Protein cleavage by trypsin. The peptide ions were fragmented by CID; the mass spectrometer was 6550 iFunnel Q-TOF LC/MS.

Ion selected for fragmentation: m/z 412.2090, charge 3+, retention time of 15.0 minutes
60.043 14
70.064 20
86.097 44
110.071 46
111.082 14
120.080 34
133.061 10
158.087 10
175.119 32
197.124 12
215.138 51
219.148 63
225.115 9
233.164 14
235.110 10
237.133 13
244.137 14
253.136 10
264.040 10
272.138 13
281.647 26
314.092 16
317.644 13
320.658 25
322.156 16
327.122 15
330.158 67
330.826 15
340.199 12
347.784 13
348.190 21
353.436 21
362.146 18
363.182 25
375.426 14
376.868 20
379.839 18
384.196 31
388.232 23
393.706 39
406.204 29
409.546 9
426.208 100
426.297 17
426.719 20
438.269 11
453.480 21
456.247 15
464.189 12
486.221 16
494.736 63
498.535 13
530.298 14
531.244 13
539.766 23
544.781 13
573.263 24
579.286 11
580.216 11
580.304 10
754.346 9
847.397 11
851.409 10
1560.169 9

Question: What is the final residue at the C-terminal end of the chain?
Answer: Arginine, written R.

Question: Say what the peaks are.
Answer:
- 70.064: imm. P
- 110.071: imm. H
- 120.080: imm. F
- 175.119: y1
- 219.148: a2
- 272.138: y2-NH3
- 320.658: y5^2
- 330.158: y8^3
- 363.182: y9^3
- 384.196: b3
- 388.232: y3
- 406.204: precursor-H2O^3
- 426.208: y7^2
- 464.189: internal HPND
- 486.221: y8-NH3^2
- 494.736: y8^2
- 754.346: y6
- 847.397: b7
- 851.409: y7

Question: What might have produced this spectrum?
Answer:
1. FVHPNDHVNR 0.99